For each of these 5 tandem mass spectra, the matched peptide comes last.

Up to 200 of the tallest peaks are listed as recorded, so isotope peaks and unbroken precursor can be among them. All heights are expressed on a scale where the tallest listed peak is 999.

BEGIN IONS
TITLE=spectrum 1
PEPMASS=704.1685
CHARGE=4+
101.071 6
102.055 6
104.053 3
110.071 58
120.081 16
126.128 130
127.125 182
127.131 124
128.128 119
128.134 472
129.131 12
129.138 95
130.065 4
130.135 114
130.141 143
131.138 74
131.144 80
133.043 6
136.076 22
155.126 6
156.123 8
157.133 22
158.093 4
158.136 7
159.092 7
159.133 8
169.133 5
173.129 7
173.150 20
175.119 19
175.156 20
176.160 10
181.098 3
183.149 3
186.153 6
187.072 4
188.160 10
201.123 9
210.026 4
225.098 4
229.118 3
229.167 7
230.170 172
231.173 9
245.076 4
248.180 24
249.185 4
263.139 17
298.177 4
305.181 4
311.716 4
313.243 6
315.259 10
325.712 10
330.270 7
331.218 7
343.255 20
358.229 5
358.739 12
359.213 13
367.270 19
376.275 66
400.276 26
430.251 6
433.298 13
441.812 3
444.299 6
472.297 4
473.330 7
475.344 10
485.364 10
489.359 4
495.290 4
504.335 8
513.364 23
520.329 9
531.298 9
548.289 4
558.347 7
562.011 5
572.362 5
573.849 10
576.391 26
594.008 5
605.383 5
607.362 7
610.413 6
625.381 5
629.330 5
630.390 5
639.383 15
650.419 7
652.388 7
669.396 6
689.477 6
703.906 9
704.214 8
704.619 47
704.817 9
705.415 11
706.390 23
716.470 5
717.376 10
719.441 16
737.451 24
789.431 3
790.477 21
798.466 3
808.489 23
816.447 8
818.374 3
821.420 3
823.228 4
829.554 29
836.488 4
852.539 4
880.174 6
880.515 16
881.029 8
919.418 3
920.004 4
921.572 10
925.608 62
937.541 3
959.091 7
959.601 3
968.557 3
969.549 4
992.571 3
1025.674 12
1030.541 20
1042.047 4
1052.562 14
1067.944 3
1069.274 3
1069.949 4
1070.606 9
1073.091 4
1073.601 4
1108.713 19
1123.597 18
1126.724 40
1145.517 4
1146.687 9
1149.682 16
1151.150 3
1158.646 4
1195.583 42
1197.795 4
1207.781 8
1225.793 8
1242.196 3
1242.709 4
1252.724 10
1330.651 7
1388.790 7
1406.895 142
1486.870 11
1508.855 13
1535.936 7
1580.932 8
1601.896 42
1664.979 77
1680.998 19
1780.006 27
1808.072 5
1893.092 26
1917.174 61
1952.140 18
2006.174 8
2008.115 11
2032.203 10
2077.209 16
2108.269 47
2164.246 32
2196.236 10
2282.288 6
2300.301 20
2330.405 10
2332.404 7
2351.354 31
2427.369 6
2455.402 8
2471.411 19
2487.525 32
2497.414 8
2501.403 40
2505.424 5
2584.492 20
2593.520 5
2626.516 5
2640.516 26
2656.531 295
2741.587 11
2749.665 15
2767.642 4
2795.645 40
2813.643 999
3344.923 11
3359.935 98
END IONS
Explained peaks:
m/z 376.275: y1
m/z 706.390: y4
m/z 821.420: y5
m/z 1535.936: y7
m/z 1664.979: y8
m/z 1780.006: y9
m/z 594.008: y9+++
m/z 1893.092: y10
m/z 2006.174: y11
m/z 669.396: y11+++
m/z 2077.209: y12
m/z 2164.246: y13
m/z 1151.150: y14++
m/z 2471.411: y16
m/z 343.255: b1
m/z 400.276: b2
m/z 513.364: b3
m/z 650.419: b4
m/z 325.712: b4++
m/z 737.451: b5
m/z 808.489: b6
m/z 921.572: b7
m/z 1149.682: b9
m/z 2108.269: b13
m/z 2351.354: b15
m/z 719.441: b5-H2O
m/z 790.477: b6-H2O
m/z 315.259: a1
m/z 485.364: a3
m/z 2813.643: parent
m/z 101.071: Imm-Q
m/z 102.055: Imm-E
m/z 110.071: Imm-H
m/z 230.170: tag ion
m/z 126.128: reporter
m/z 127.125: reporter
m/z 127.131: reporter
m/z 128.128: reporter
m/z 128.134: reporter
m/z 129.131: reporter
m/z 129.138: reporter
m/z 130.135: reporter
m/z 130.141: reporter
m/z 131.138: reporter
m/z 131.144: reporter
m/z 231.173: tag ion iso1
What it could be:
1) [TMT6plex]-LGIHSALLDEK[TMT6plex]K[TMT6plex]DQDSK[TMT6plex], 99%

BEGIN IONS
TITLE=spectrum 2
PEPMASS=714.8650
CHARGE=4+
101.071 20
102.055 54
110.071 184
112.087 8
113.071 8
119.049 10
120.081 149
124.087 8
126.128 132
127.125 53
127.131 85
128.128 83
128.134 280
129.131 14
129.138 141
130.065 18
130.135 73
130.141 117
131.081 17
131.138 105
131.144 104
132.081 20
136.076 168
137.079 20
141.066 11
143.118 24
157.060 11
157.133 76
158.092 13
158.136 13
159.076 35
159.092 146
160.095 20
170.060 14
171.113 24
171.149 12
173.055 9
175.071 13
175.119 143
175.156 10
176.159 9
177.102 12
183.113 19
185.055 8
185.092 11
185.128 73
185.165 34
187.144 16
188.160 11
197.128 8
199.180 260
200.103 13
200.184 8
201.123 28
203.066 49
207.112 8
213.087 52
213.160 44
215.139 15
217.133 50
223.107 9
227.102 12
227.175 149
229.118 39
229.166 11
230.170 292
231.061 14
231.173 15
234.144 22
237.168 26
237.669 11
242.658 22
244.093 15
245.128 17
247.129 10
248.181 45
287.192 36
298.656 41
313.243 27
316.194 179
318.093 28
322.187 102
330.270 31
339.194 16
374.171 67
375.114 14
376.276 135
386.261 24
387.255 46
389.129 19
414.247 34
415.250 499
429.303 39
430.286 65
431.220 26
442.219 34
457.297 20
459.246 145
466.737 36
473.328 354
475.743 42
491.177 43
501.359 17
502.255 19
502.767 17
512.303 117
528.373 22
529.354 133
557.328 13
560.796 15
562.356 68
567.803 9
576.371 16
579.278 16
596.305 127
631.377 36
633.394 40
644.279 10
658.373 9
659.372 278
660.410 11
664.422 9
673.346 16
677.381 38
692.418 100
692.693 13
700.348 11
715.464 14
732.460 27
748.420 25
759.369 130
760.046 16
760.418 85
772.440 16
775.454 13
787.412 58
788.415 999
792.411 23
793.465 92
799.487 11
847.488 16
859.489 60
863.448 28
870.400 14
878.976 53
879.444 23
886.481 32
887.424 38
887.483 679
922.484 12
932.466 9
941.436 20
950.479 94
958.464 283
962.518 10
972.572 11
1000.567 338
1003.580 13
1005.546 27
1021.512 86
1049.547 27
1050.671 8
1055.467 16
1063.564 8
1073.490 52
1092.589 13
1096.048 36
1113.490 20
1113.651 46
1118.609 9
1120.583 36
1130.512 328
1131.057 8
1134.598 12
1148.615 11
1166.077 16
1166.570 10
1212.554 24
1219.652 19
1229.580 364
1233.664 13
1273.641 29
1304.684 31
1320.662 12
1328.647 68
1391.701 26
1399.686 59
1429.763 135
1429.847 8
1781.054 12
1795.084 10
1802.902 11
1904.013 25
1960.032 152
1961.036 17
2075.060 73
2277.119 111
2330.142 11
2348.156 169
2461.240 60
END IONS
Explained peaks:
m/z 376.276: y1
m/z 473.328: y2
m/z 237.168: y2++
m/z 787.412: y11++
m/z 430.286: b2
m/z 529.354: b3
m/z 692.418: b4
m/z 793.465: b5
m/z 1005.546: b7
m/z 775.454: b5-H2O
m/z 501.359: a3
m/z 664.422: a4
m/z 120.081: Imm-F
m/z 136.076: Imm-Y
m/z 159.092: Imm-W
m/z 230.170: tag ion
m/z 126.128: reporter
m/z 127.125: reporter
m/z 127.131: reporter
m/z 128.128: reporter
m/z 128.134: reporter
m/z 129.131: reporter
m/z 129.138: reporter
m/z 130.135: reporter
m/z 130.141: reporter
m/z 131.138: reporter
m/z 131.144: reporter
m/z 137.079: Imm-Y iso1
m/z 160.095: Imm-W iso1
m/z 231.173: tag ion iso1
m/z 237.669: y2++ iso1
What it could be:
1) [TMT6plex]-SLVYTPDYDSFTLDSYTWPK[TMT6plex], 90%

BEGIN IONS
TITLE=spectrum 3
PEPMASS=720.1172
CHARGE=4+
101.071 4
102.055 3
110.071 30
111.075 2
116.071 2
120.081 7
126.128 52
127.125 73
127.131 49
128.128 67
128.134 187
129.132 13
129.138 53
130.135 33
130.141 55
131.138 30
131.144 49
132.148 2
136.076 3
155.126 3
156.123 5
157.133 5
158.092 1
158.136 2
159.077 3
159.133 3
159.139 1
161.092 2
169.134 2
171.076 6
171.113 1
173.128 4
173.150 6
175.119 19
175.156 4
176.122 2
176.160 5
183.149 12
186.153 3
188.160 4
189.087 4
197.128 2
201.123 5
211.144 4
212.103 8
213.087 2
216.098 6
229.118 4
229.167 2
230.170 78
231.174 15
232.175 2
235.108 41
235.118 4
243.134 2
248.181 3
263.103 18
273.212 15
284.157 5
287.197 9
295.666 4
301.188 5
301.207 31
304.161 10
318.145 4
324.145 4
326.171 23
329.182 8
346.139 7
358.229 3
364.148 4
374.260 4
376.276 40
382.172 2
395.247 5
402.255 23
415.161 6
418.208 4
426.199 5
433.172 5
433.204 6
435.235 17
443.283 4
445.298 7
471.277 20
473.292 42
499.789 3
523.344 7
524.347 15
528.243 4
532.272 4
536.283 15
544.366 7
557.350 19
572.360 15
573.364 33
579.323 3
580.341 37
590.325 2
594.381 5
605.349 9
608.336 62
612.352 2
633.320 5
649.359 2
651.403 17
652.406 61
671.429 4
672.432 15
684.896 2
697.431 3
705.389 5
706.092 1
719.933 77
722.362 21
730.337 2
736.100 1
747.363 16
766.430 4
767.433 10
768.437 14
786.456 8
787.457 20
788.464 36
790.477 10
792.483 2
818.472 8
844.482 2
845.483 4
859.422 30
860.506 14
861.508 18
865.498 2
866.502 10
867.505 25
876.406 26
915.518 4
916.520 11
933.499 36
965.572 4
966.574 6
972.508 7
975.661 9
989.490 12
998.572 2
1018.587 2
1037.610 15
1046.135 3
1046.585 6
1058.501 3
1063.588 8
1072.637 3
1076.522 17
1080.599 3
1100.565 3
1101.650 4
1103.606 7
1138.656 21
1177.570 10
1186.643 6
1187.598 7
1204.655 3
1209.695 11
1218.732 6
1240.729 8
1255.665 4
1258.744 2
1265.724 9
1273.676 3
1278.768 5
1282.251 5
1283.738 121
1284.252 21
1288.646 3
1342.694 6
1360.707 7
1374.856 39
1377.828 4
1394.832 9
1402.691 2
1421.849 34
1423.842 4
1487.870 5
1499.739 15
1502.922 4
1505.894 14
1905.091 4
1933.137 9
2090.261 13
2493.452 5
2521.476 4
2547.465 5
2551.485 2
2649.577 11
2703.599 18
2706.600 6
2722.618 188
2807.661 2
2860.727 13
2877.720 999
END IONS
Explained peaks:
m/z 175.119: y1
m/z 435.235: y3
m/z 536.283: y4
m/z 722.362: y5
m/z 859.422: y6
m/z 972.508: y7
m/z 1100.565: y8
m/z 1187.598: y9
m/z 1288.646: y10
m/z 1402.691: y11
m/z 1499.739: y12
m/z 471.277: b3
m/z 608.336: b4
m/z 705.389: b5
m/z 818.472: b6
m/z 933.499: b7
m/z 1046.585: b8
m/z 1103.606: b9
m/z 1204.655: b10
m/z 158.092: y1-NH3
m/z 418.208: y3-NH3
m/z 590.325: b4-H2O
m/z 295.666: b4-H2O++
m/z 1186.643: b10-H2O
m/z 1273.676: b11-H2O
m/z 1360.707: b12-H2O
m/z 443.283: a3
m/z 580.341: a4
m/z 790.477: a6
m/z 1018.587: a8
m/z 101.071: Imm-Q
m/z 110.071: Imm-H
m/z 136.076: Imm-Y
m/z 230.170: tag ion
m/z 126.128: reporter
m/z 127.125: reporter
m/z 127.131: reporter
m/z 128.128: reporter
m/z 128.134: reporter
m/z 129.132: reporter
m/z 129.138: reporter
m/z 130.135: reporter
m/z 130.141: reporter
m/z 131.138: reporter
m/z 131.144: reporter
m/z 111.075: Imm-H iso1
m/z 132.148: reporter iso1
m/z 176.122: y1 iso1
m/z 231.174: tag ion iso1
m/z 232.175: tag ion iso2
What it could be:
1) [TMT6plex]-GPSHPLDLGTSSPNTSQIHWTPYR, 90%

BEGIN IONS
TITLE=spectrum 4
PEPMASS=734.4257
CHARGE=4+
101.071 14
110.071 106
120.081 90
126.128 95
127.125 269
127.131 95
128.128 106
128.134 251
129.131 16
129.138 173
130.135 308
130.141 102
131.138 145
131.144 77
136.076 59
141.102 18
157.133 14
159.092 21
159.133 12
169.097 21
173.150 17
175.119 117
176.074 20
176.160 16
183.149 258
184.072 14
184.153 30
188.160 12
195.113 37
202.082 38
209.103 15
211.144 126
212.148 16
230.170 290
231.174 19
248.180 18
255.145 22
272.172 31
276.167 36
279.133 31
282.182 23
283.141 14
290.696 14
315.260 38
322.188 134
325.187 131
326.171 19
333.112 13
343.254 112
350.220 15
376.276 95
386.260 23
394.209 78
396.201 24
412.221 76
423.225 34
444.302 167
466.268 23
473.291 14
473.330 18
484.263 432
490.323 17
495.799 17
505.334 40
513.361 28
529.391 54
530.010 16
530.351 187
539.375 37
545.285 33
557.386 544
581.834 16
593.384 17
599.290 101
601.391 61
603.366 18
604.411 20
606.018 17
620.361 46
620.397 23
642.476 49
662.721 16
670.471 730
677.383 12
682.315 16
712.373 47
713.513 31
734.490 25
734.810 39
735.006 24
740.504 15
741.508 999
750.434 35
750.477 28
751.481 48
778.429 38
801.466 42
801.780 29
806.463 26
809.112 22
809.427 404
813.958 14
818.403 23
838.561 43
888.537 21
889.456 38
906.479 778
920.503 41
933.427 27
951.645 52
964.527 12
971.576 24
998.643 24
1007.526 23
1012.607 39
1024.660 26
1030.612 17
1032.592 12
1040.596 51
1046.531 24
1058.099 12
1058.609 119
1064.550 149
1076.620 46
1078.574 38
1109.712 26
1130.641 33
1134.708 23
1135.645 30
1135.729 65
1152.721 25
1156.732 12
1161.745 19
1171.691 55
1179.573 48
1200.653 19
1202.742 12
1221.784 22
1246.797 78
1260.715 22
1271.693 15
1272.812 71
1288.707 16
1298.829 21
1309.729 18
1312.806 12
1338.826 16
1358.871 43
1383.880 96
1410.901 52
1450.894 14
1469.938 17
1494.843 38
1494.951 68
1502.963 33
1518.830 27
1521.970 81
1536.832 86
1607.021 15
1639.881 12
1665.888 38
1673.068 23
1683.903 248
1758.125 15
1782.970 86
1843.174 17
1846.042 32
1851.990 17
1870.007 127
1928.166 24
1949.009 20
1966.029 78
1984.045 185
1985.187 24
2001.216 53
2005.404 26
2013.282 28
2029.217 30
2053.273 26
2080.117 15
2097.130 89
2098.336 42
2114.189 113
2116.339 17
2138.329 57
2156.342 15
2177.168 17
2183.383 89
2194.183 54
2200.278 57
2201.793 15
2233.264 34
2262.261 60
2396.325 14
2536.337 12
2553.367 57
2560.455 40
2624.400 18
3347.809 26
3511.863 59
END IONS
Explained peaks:
m/z 175.119: y1
m/z 276.167: y2
m/z 484.263: y4
m/z 599.290: y5
m/z 712.373: y6
m/z 809.427: y7
m/z 906.479: y8
m/z 1007.526: y9
m/z 1064.550: y10
m/z 1179.573: y11
m/z 1536.832: y12
m/z 1683.903: y13
m/z 1782.970: y14
m/z 1870.007: y15
m/z 1984.045: y16
m/z 2097.130: y17
m/z 2194.183: y18
m/z 343.254: b1
m/z 444.302: b2
m/z 557.386: b3
m/z 670.471: b4
m/z 741.508: b5
m/z 838.561: b6
m/z 951.645: b7
m/z 1152.721: b9
m/z 1928.166: b14
m/z 2029.217: b15
m/z 396.201: y3-NH3
m/z 889.456: y8-NH3
m/z 1046.531: y10-H2O
m/z 1518.830: y12-H2O
m/z 1665.888: y13-H2O
m/z 1851.990: y15-H2O
m/z 1966.029: y16-H2O
m/z 2080.117: y17-NH3
m/z 2177.168: y18-NH3
m/z 539.375: b3-H2O
m/z 1134.708: b9-H2O
m/z 315.260: a1
m/z 529.391: a3
m/z 642.476: a4
m/z 713.513: a5
m/z 2001.216: a15
m/z 141.102: internal AP-CO
m/z 169.097: internal AP
m/z 183.149: internal PL-CO
m/z 184.072: internal NS-H2O
m/z 195.113: internal PP
m/z 202.082: internal NS
m/z 209.103: internal AH
m/z 211.144: internal PL
m/z 282.182: internal LAP
m/z 325.187: internal PLN
m/z 326.171: internal PID
m/z 412.221: internal PLNS
m/z 423.225: internal PPID
m/z 473.291: internal K[TMT6plex]D
m/z 505.334: internal FK[TMT6plex]
m/z 620.361: internal FK[TMT6plex]D
m/z 677.383: internal FK[TMT6plex]DG
m/z 110.071: Imm-H
m/z 120.081: Imm-F
m/z 230.170: tag ion
m/z 126.128: reporter
m/z 127.125: reporter
m/z 127.131: reporter
m/z 128.128: reporter
m/z 128.134: reporter
m/z 129.131: reporter
m/z 129.138: reporter
m/z 130.135: reporter
m/z 130.141: reporter
m/z 131.138: reporter
m/z 131.144: reporter
m/z 184.153: internal PL-CO iso1
m/z 212.148: internal PL iso1
m/z 231.174: tag ion iso1
What it could be:
1) [TMT6plex]-LTLLAPLNSVFK[TMT6plex]DGTPPIDAHTR, 99%

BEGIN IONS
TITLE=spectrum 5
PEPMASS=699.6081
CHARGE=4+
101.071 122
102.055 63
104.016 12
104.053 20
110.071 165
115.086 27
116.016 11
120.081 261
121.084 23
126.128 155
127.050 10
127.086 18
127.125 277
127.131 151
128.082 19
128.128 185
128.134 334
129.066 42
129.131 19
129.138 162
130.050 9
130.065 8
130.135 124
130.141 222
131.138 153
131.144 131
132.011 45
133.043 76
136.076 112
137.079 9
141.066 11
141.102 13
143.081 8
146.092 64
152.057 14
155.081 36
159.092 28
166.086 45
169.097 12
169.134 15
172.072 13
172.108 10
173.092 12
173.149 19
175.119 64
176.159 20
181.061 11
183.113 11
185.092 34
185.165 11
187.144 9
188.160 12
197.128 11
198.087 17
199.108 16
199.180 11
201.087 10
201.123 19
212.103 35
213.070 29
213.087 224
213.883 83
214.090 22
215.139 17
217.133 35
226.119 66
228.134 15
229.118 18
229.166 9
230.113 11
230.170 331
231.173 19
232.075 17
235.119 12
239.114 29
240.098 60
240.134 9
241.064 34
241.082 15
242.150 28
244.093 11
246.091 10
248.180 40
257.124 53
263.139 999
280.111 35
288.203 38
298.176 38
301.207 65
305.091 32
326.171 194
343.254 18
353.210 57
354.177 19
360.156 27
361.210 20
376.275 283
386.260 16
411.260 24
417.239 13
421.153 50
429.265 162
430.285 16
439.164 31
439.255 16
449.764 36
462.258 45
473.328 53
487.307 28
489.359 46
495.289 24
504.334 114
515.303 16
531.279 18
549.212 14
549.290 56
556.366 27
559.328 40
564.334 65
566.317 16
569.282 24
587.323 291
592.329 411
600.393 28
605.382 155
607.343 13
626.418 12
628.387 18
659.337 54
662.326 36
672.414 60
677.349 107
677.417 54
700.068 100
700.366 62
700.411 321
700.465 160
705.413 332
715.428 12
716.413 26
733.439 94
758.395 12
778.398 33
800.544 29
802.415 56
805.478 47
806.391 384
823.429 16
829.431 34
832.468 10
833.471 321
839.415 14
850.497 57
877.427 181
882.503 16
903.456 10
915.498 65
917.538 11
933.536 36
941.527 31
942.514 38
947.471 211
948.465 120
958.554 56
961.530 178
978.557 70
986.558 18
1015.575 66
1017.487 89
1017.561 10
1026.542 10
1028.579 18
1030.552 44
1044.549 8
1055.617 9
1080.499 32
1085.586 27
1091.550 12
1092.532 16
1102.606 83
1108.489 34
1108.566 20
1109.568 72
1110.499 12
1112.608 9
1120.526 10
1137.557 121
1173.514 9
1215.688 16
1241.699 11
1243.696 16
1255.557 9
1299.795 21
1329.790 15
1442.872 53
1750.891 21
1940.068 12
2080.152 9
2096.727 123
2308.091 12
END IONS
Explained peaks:
m/z 376.275: y1
m/z 504.334: y2
m/z 605.382: y3
m/z 733.439: y4
m/z 958.554: y6
m/z 1015.575: y7
m/z 1102.606: y8
m/z 1215.688: y9
m/z 361.210: b1
m/z 462.258: b2
m/z 549.290: b3
m/z 677.349: b4
m/z 806.391: b5
m/z 877.427: b6
m/z 1108.489: b8
m/z 1255.557: b9
m/z 487.307: y2-NH3
m/z 715.428: y4-H2O
m/z 716.413: y4-NH3
m/z 941.527: y6-NH3
m/z 1085.586: y8-NH3
m/z 531.279: b3-H2O
m/z 659.337: b4-H2O
m/z 778.398: a5
m/z 1080.499: a8
m/z 326.171: internal PDI
m/z 354.177: internal PQQ
m/z 360.156: internal FPD
m/z 439.255: internal PDII
m/z 101.071: Imm-Q
m/z 102.055: Imm-E
m/z 104.053: Imm-M
m/z 120.081: Imm-F
m/z 133.043: Imm-C(cam)
m/z 230.170: tag ion
m/z 126.128: reporter
m/z 127.125: reporter
m/z 127.131: reporter
m/z 128.128: reporter
m/z 128.134: reporter
m/z 129.131: reporter
m/z 129.138: reporter
m/z 130.135: reporter
m/z 130.141: reporter
m/z 131.138: reporter
m/z 131.144: reporter
m/z 121.084: Imm-F iso1
m/z 231.173: tag ion iso1
What it could be:
1) [TMT6plex]-MTSQEAAC[Carbamidomethyl]FPDIISGPQQTQK[TMT6plex], 99%

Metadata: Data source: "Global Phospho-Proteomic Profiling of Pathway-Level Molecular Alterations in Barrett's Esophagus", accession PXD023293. The sample is from Homo sapiens. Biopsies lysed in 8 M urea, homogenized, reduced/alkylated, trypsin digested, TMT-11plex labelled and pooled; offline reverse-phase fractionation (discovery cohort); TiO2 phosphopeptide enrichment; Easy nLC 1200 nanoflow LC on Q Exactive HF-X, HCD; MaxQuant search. The protease used was trypsin. These spectra were measured on Q Exactive HF-X. These are deconvoluted peaks, so an ion of higher charge, the precursor included, can appear at its 1+ m/z.